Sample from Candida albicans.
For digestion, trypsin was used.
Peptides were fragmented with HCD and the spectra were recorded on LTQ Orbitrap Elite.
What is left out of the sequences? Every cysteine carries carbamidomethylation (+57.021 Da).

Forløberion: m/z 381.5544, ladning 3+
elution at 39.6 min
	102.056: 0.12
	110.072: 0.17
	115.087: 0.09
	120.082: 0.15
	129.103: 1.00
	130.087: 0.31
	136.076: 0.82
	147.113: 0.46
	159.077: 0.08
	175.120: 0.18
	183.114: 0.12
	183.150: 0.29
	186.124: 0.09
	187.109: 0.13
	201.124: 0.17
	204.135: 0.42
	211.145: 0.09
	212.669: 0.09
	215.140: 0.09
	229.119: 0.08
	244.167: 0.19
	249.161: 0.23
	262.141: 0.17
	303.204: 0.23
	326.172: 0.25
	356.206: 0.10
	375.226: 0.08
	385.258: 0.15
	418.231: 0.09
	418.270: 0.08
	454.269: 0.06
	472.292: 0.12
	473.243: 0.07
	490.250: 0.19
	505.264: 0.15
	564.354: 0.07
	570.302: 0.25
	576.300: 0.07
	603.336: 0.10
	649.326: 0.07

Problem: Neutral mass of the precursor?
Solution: 1141.641 Da; that is (m/z − 1.00728) times 3.

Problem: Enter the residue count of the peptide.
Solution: 11 amino acid residues.

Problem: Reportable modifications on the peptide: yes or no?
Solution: No, nothing to report.

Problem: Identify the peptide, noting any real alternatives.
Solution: {"LKPIDASDVGK": 0.99}

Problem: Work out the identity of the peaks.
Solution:
y1 147.113
y2 204.135
y3 303.204
y4 418.231
y5 505.264
y6 576.300
y1-H2O 129.103
y1-NH3 130.087
y2-H2O 186.124
y2-NH3 187.109
int. PID 326.172
int. KPID 454.269

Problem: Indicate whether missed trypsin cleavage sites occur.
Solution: Zero.

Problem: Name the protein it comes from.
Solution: Protein FMP52, mitochondrial (FMP52, Q5AP65), residues 185 to 195.

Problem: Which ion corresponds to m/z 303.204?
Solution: That peak, m/z 303.204, is y3: the last 3 residues (VGK), charge 1+.